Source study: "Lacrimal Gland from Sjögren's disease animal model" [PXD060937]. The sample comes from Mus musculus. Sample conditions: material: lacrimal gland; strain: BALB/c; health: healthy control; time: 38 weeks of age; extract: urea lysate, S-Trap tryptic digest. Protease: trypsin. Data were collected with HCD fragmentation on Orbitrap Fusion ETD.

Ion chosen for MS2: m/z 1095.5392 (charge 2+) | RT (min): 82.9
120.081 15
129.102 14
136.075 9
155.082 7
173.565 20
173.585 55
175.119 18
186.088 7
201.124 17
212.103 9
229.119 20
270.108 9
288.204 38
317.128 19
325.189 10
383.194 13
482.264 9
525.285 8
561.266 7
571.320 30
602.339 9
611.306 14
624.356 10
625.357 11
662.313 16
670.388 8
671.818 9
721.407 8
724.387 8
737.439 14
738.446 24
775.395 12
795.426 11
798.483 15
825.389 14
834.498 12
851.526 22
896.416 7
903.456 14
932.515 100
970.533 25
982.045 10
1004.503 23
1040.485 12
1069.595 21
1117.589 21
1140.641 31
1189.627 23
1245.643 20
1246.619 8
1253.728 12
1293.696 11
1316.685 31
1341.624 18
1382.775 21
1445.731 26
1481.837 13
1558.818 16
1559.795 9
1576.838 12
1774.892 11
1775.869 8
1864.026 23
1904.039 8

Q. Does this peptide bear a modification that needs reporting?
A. The answer is no.

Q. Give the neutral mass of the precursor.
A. Applying (m/z − 1.00728) × 2 yields 2189.064 Da.

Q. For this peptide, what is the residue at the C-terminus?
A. Arginine (R).

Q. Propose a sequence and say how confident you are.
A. MGQVSELEAQLTQLTEEQR (prob. 99%)

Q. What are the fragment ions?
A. y1 175.12, b3 317.13, y4 561.27, y5 662.31, y6 775.40, y7 903.46, y8 1004.50, y9 1117.59, y10 1245.64, y11 1316.69, y12 1445.73, y13 1558.82, y15 1774.89
Looks chimeric with: DIVPGDIVEIAVGDKVPADIR, 2+, precursor 1096.10. Ions: b2 229.12, y2 288.20, b5 482.26, y5 571.32, y6 670.39, y7 798.48, y9 970.53, y11 1140.64, y12 1253.73, y13 1382.78, y14 1481.84, y18 1864.03